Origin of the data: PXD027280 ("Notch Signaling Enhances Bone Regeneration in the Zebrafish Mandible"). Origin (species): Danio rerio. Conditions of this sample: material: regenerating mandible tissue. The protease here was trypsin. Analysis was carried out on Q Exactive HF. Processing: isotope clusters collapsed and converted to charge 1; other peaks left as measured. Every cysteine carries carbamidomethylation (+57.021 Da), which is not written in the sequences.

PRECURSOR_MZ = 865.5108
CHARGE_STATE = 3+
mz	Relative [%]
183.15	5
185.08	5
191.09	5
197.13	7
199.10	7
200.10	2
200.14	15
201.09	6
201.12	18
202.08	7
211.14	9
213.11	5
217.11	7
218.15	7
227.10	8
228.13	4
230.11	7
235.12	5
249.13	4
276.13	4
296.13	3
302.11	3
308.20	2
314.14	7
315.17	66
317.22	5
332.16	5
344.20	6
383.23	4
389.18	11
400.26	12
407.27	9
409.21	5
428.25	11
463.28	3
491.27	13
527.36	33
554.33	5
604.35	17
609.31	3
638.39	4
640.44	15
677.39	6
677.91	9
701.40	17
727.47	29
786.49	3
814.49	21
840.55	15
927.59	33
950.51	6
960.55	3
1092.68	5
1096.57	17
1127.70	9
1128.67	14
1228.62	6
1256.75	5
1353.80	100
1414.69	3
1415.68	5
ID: SINIPLPVFFIPESLSLSLPLVAK
Est. probability: 99%
PTMs: none
Formula: C126H204N26O32
Precursor error: -1.1 ppm
Share of listed intensity explained: 72%
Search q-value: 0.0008
Species: Danio rerio
Measured neutral mass: 2593.511 Da
Peak identities: internal IP-CO at 183.15 | internal PV at 197.13 | y2-H2O at 200.14 | b2 at 201.12 | internal IP at 211.14 | y2 at 218.15 | internal PE at 227.10 | internal IN at 228.13 | internal PES-H2O at 296.13 | internal PLP at 308.20 | internal PES at 314.14 | b3 at 315.17 | y3 at 317.22 | internal PVF at 344.20 | a4 at 400.26 | internal PLPV at 407.27 | b4 at 428.25 | internal PVFF at 491.27 | y5 at 527.36 | internal PLPVF at 554.33 | internal PVFFI at 604.35 | b6 at 638.39 | y6 at 640.44 | y13 2+ at 677.39 | internal PLPVFF at 701.40 | y7 at 727.47 | y8 at 840.55 | y9 at 927.59 | y11 at 1127.70 | y12 at 1256.75 | y13 at 1353.80